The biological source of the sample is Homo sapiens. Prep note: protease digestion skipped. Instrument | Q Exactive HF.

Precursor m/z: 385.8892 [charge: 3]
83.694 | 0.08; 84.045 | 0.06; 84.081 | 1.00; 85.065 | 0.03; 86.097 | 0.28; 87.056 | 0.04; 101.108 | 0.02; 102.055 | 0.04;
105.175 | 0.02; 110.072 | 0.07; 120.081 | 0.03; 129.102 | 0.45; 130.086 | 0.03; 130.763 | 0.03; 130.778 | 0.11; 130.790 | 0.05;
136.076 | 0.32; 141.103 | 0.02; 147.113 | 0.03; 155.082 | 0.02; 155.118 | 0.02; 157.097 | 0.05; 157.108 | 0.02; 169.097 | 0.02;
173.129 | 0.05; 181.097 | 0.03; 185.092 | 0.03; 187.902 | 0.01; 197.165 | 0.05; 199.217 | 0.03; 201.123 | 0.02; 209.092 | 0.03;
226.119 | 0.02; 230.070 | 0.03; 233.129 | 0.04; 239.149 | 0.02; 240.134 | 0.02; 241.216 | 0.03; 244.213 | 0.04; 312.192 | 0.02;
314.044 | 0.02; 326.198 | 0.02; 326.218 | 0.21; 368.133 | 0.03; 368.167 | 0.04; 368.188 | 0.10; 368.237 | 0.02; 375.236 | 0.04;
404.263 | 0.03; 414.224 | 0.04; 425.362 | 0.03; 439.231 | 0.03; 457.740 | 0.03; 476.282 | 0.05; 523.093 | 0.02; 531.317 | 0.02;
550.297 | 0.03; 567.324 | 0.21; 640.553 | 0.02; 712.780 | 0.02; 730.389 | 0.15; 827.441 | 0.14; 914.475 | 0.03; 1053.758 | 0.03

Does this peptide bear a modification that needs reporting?
None to report.

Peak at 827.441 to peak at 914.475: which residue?
Gap of 87.034 observed, consistent with residue mass 87.032 for serine (S).

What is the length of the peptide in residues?
A total of 9 residues.

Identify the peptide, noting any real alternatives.
- KISPYYRTK (near certain, 99%)

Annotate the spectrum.
84.081 is immonium K-NH3, 86.097 is immonium L/I, 101.108 is a1, 129.102 is y1-H2O, 130.086 is y1-NH3, 136.076 is immonium Y, 147.113 is y1, 312.192 is b3-NH3, 368.188 is b6-NH3²⁺, 404.263 is y3, 414.224 is y6²⁺, 457.740 is y7²⁺, 550.297 is y4-NH3, 567.324 is y4, 730.389 is y5, 827.441 is y6, 914.475 is y7

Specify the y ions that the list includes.
y1, y3, y4, y5, y6 and y7.